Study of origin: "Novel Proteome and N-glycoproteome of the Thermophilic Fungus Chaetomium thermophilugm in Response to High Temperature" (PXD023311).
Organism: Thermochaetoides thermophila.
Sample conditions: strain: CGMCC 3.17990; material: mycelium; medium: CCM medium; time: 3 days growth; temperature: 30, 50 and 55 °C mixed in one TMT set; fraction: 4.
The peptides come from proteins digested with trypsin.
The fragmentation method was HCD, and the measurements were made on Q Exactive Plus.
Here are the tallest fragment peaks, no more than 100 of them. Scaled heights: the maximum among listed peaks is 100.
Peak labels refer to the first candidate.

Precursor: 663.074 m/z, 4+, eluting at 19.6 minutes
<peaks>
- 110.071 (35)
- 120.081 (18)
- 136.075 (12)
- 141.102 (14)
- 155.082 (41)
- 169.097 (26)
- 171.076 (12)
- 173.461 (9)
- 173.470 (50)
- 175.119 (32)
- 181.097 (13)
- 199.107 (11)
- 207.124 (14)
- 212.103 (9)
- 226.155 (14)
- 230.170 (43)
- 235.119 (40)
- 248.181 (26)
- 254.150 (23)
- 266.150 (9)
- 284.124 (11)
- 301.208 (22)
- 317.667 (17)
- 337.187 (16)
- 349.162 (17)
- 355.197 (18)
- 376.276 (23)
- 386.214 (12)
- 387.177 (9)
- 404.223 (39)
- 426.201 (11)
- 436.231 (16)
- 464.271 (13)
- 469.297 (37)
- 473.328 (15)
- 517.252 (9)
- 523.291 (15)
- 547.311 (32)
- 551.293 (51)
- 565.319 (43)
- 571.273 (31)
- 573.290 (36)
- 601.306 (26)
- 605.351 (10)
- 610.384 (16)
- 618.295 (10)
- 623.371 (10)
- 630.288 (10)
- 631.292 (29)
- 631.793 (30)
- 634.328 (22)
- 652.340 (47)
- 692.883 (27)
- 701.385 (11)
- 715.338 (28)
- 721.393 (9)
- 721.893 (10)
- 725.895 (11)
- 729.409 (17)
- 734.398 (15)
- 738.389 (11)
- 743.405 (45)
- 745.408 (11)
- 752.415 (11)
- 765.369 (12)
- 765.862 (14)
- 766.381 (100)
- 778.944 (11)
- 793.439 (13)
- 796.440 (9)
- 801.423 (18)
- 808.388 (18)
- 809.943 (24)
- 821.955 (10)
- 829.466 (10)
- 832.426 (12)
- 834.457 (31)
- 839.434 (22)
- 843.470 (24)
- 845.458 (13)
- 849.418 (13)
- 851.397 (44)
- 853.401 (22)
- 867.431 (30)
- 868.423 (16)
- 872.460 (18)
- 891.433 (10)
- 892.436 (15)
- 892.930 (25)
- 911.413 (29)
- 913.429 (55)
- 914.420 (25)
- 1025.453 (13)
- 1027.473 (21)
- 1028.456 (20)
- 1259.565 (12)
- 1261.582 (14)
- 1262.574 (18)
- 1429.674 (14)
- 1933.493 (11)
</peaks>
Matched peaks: y1 (175.119); y3 (436.231); y4 (573.290); y7 (913.429); y8 (1027.473); y10 (1261.582); y10++ (631.292); y12 (1429.674); y12++ (715.338); y13++ (765.862); y16++ (892.436); b5 (765.369); H immonium (110.071); F immonium (120.081); intact tag (230.170); y10++ iso1 (631.793); y16++ iso1 (892.930)
Assignment: (+229.16)-GN(+0.98)FTN(+0.98)TPGVTPAPHNPQDHFNR
Confidence: 75%
Could also be: (+229.16)-GNFTN(+0.98)TPGVTPAPHNPQDHFNR picked at isotope +1, 5%; other, 20%
Either deamidation, or the instrument picked a heavier isotope.
Neutral mass: 2648.267 Da